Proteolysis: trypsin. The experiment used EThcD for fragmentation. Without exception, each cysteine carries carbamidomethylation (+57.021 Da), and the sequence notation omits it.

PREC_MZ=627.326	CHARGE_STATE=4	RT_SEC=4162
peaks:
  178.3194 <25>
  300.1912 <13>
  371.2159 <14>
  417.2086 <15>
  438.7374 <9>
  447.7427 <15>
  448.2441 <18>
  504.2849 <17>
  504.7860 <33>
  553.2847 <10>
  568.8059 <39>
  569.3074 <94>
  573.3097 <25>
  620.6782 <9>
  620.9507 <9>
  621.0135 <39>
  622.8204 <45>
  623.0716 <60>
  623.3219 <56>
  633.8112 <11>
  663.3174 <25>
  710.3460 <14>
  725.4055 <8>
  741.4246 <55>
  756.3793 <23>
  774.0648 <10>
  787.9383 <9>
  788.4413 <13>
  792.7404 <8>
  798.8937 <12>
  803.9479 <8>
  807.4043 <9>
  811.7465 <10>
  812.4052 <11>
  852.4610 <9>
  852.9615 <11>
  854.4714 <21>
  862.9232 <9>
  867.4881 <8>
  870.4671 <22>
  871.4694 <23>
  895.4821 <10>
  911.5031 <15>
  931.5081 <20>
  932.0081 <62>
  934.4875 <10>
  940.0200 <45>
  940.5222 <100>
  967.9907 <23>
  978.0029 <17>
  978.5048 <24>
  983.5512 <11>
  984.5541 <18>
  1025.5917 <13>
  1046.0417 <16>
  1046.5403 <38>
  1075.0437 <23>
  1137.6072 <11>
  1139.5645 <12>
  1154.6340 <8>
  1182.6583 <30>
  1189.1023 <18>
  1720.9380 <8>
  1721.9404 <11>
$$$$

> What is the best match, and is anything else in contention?
GGGLDRLPAGTGIEPVVTCSHGEVK
Estimated probability: 99%
Close rivals: none close

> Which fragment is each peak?
mz,ion
300.1912,int VVT
417.2086,c5
438.7374,b10-H2O²⁺
447.7427,b10²⁺
553.2847,z5
569.3074,y5
573.3097,c6
622.8204,precursor-H2O⁴⁺
623.0716,precursor-NH3⁴⁺
623.3219,precursor-NH3⁴⁺ iso1
663.3174,z12²⁺
756.3793,y14²⁺
792.7404,z23³⁺
798.8937,z15²⁺
803.9479,c17²⁺
811.7465,z24³⁺
862.9232,z17²⁺
911.5031,c10
934.4875,c19²⁺
967.9907,z19²⁺
978.0029,c20²⁺
978.5048,b11-NH3
1046.0417,z20²⁺
1046.5403,c21²⁺
1075.0437,c22²⁺
1139.5645,c23²⁺
1182.6583,c13
1189.1023,c24²⁺

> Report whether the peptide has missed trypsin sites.
1 in total, after R6.

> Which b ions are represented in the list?
b10.

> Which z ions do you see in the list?
z5, z12, z15, z17, z19, z20, z23 and z24.